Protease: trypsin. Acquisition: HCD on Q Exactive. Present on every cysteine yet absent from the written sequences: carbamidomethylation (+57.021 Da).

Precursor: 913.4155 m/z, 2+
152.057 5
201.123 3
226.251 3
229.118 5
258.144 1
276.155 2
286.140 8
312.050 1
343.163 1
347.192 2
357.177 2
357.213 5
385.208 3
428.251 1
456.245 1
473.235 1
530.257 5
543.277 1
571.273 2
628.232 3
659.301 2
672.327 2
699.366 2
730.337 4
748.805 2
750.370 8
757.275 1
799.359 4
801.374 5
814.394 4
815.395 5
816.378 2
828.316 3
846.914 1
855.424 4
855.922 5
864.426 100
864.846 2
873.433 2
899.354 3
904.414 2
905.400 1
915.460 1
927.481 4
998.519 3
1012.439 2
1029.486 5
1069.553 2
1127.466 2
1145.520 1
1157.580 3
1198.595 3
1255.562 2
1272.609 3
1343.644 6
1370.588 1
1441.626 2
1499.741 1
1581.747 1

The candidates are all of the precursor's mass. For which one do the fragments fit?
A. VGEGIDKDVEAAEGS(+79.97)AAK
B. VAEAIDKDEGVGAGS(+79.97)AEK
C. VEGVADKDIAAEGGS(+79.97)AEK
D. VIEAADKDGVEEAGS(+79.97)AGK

C, VEGVADKDIAAEGGS(+79.97)AEK. b and y ions matched: 10 for A, 2 for B, 23 for C and 2 for D.

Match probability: 99%
Fragment assignments: 864.426 = parent-H3PO4²⁺; 750.370 = y16-H3PO4²⁺; 286.140 = b3; 1343.644 = y14-H3PO4; 801.374 = y9-H3PO4; 229.118 = b2; 530.257 = y6-H3PO4; 357.213 = a4; 815.395 = b8 M+1; 1029.486 = y11-H3PO4; 814.394 = b8; 927.481 = b9; 730.337 = y8-H3PO4; 799.359 = y16²⁺; 1272.609 = y13-H3PO4; 998.519 = b10; 899.354 = y9; 828.316 = y8; 1157.580 = y12-H3PO4; 1198.595 = b12; 628.232 = y6; 385.208 = b4; 201.123 = a2; 1069.553 = b11; 699.366 = b7; 571.273 = b6; 904.414 = parent-H2O²⁺; 347.192 = y3; 1127.466 = y11; 1441.626 = y14; 276.155 = y2; 1255.562 = y12; 659.301 = y7-H3PO4; 1012.439 = y10; 672.327 = y14-H3PO4²⁺; 357.177 = int. EGVA; 1370.588 = y13; 258.144 = a3; 757.275 = y7; 343.163 = int. GVAD; 428.251 = a5; 1499.741 = y16-H3PO4; 456.245 = b5; 1581.747 = b17-H3PO4; 473.235 = y5-H3PO4; 543.277 = a6